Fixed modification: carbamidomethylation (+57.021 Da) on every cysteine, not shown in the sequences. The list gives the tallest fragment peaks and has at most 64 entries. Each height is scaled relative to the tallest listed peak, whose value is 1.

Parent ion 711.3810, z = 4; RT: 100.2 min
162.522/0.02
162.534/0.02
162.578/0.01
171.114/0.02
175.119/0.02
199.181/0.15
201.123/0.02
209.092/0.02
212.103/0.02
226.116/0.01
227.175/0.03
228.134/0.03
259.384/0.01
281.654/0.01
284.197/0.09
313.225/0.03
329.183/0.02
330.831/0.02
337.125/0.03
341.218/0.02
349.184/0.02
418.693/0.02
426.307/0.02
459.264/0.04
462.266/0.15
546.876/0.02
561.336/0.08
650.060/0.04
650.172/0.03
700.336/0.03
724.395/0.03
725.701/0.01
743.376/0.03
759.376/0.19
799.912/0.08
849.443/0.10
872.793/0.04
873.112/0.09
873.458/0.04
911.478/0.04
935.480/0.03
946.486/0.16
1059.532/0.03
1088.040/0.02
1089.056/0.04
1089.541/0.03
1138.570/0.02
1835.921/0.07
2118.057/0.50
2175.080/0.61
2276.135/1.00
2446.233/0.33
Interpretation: ILGLGITGPEGHVLSRPEEVEAEAVNR
Assignment confidence: 0.90
Lower-ranked matches: -
Modified residues: none | Backbone bonds with an ion: 12 of 26 | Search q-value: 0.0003 | Observed mass: 2841.495 Da
Interpreted peaks:
175.119  y1
459.264  y4
743.376  y13²⁺
799.912  y14²⁺
849.443  y15²⁺
946.486  y17²⁺
2118.057  y19
1059.532  y19²⁺
2175.080  y20
1088.040  y20²⁺
725.701  y20³⁺
2276.135  y21
1138.570  y21²⁺
759.376  y21³⁺
2446.233  y23
872.793  y25³⁺
227.175  b2
284.197  b3
199.181  a2
171.114  LG internal
201.123  LS internal
228.134  GLG internal
329.183  GITG internal
341.218  LGLG internal

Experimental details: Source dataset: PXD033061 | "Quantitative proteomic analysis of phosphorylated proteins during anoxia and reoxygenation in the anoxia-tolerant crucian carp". Species sampled: Carassius carassius. Sample conditions: material: brain; extract: phosphopeptides (TiO2 enrichment). The digest was prepared with trypsin. For these measurements the instrument was Q Exactive.